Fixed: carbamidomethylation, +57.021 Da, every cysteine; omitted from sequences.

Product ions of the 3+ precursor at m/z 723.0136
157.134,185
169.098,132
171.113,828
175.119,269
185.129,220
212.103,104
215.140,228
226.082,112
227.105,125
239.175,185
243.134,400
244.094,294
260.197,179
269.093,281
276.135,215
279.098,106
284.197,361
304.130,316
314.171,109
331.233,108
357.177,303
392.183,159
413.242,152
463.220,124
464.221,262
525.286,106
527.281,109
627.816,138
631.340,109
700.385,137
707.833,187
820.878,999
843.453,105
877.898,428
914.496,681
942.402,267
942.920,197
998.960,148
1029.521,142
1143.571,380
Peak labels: {"y1": 175.119, "y7": 700.385, "y13 2+": 627.816, "y14 2+": 707.833, "y16 2+": 820.878, "y17 2+": 877.898, "y19 2+": 998.960, "b2": 171.113, "b3": 284.197, "b4": 413.242, "b5": 527.281, "y5-NH3": 525.286, "int. AL-CO": 157.134, "int. AL": 185.129, "int. NP": 212.103, "int. LE-CO": 215.140, "int. EN-H2O": 226.082, "int. PE": 227.105, "int. LE": 243.134, "int. EN": 244.094, "int. ALE": 314.171, "int. LEN": 357.177}
Candidate sequences:
1. VALENPECGPEAAEGTPGGRR - 90%
Mods: only the fixed ones
Calculated monoisotopic mass: 2166.0124 Da
Species: Homo sapiens
Measured neutral mass: 2166.019 Da

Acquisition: The analysed material came from Homo sapiens. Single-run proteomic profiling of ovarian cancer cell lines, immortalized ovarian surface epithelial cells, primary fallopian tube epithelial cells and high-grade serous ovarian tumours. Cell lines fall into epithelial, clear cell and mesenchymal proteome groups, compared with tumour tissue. Protease: trypsin. Spectra were acquired by HCD fragmentation.